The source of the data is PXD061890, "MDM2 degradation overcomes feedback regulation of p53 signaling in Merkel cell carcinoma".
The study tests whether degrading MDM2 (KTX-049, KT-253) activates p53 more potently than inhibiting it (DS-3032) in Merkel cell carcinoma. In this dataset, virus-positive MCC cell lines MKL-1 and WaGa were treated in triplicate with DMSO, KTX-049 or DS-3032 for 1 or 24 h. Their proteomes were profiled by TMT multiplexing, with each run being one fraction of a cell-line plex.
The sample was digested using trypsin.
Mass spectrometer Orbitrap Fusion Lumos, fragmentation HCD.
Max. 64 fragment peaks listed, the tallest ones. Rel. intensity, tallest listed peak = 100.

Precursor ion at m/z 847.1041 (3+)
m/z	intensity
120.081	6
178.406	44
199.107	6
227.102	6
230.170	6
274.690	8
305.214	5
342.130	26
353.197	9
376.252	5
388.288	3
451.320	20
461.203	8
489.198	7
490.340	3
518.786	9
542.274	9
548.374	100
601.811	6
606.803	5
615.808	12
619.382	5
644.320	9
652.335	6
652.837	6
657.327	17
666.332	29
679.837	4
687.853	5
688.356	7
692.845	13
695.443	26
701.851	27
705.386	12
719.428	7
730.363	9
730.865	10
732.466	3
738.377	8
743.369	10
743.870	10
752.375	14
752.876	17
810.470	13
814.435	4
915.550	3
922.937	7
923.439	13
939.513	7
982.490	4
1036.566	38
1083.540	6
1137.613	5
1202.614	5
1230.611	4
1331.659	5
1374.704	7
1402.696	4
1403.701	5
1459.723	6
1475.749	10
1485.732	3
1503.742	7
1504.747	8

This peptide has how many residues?
Length: 17 residues.

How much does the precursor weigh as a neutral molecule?
2538.290 Da, which is the difference m/z − 1.00728 multiplied by 3.

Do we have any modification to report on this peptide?
Yes. Modification list: a TMTpro tag on the N-terminus and a TMTpro tag on K17.

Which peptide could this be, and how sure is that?
#1 [TMTpro]-REDGGYTFTATPEDFPK[TMTpro]	99%

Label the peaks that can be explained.
- y1 +K[TMTpro], 451.32
- y2 +P, 548.37
- y2^2, 274.69
- y3 +F, 695.44
- y4 +D, 810.47
- y5 +E, 939.51
- y6 +P, 1036.57
- y6^2, 518.79
- y7 +T, 1137.61
- b3 +[TMTpro]-RED, 705.39
- b3^2, 353.20
- b6 +GGY, 982.49
- b7 +T, 1083.54
- b7^2, 542.27
- b8 +F, 1230.61
- b8^2, 615.81
- b9 +T, 1331.66
- b9^2, 666.33
- b10 +A, 1402.70
- b10^2, 701.85
- b11 +T, 1503.74
- b11^2, 752.38
- b14^2 +PED, 922.94
- b3-NH3, 688.36
- b8-H2O^2, 606.80
- b9-H2O^2, 657.33
- b10-H2O^2, 692.85
- b11-H2O, 1485.73
- b11-H2O^2, 743.37
- a8, 1202.61
- a10, 1374.70
- a11, 1475.75
- internal-TP, 199.11
- internal-PE, 227.10
- internal-PED, 342.13
- internal-PEDF, 489.20
- F immonium, 120.08
- intact tag, 305.21
- b11-H2O^2 M+1, 743.87
- b11^2 M+1, 752.88
- b14^2 M+1, 923.44
- b10 M+1, 1403.70
- b11 M+1, 1504.75

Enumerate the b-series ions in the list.
b3, b6, b7, b8, b9, b10, b11 and b14.

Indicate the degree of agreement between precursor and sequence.
A theoretical m/z of 847.1035 puts the error at +0.7 ppm.